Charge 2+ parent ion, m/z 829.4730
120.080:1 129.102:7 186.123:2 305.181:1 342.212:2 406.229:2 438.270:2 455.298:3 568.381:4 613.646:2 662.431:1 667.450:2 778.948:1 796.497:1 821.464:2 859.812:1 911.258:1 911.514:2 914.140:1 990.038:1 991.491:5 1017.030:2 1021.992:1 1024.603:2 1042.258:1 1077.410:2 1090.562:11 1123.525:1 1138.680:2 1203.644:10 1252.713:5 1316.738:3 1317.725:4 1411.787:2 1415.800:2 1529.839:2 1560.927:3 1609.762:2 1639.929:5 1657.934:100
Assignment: KNVLIVEDIIDTGKT
Certainty: confident
Theoretical neutral mass: 1656.9298 Da; Error: +1.0 ppm; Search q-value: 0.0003; Precursor neutral mass: 1656.931 Da; Order not fixed by the main ion series: I10-D11, G13-T15
Labelled peaks: 305.18: y3 | 342.21: b3 | 406.23: y4 | 438.27: b4-NH3 | 455.30: b4 | 568.38: b5 | 667.45: b6 | 796.50: b7 | 911.51: b8 | 991.49: y9 | 1024.60: b9 | 1090.56: y10 | 1203.64: y11 | 1252.71: b11 | 1316.74: y12 | 1415.80: y13 | 1529.84: y14 | 1657.93: parent

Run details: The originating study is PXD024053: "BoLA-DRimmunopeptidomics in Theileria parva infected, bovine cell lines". Species of origin: Bos taurus. Digestion: none; peptides measured without protease treatment.